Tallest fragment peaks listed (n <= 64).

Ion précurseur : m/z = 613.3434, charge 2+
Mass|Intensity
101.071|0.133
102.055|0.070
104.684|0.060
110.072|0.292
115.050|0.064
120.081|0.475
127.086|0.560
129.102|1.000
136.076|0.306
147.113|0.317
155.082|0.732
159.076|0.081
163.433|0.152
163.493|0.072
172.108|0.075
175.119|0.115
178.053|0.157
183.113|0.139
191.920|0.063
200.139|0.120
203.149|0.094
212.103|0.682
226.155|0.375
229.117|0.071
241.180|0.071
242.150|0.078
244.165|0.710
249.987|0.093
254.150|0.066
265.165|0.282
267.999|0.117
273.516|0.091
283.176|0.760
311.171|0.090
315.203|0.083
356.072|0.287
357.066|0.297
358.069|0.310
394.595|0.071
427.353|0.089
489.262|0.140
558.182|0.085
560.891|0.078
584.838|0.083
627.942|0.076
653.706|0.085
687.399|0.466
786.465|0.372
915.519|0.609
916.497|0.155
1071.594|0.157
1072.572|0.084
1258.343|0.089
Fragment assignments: 102.055: imm(E), 127.086: a2, 129.102: y1-18, 147.113: y1, 155.082: b2, 159.076: internal SA, 212.103: b3, 226.155: y2-18, 229.117: internal VE, 244.165: y2, 254.150: internal PGV, 283.176: a4, 311.171: b4, 315.203: y3, 489.262: y5, 584.838: y12^2+, 687.399: y7, 786.465: y8, 915.519: y9, 1071.594: y11
Best candidate: GPGVEVVVSSAPK (very strong)
Mods: none | Calculated monoisotopic mass: 1224.6714 Da | Precursor error: +0.7 ppm | Peptide ends: one end was not made by the enzyme | Stretches of unproven order: none

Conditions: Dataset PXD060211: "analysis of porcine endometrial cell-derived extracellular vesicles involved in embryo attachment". Sample source (organism): Sus scrofa domesticus. Conditions of this sample: strain: primary endometrial cells; material: extracellular vesicles from cell culture medium; medium: DMEM without fetal bovine serum. Digest: trypsin. Analysis was carried out on Q Exactive.